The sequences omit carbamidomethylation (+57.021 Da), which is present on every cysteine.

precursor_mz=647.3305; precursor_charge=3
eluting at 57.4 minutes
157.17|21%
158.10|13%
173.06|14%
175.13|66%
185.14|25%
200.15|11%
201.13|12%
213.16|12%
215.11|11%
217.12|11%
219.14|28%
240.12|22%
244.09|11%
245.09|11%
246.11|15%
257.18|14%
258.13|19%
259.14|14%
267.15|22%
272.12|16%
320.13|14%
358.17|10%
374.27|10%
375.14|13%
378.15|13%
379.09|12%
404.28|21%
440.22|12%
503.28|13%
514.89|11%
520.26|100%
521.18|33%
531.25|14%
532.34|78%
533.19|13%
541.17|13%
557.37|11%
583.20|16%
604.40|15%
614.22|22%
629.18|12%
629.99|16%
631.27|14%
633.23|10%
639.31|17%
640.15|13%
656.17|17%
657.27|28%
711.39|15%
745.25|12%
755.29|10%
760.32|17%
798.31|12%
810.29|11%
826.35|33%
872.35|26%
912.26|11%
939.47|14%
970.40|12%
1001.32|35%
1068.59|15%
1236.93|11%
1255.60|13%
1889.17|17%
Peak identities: 175.13 = y1 +R | 520.26 = y4 +PFT | 657.27 = y5 +H | 872.35 = y7 +NT | 1001.32 = y8 +E | 200.15 = b2 +QA | 656.17 = b6 | 755.29 = b7 +V | 378.15 = b7^2 | 826.35 = b8 +A | 939.47 = b9 +L | 1068.59 = b10 +E | 258.13 = y2-18 | 503.28 = y4-17 | 633.23 = b12-18^2 | 639.31 = y5-18 or b6-17 | 521.18 = y4+i
ID: QANRGEVALENTHPFTR, 99%
PTMs: none
Molecular formula: C82H130N28O27
Bonds covered: 9 of 16
Protein: Putative glutamine amidotransferase YafJ (yafJ, Q47147)
Residues: 80-96
Taxon: Escherichia coli

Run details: The origin of the sample is Escherichia coli. Recorded for this sample: material: cells. Digestion protease: trypsin. The data come from Orbitrap Fusion Lumos. Fragment m/z values are accurate only to about 0.5.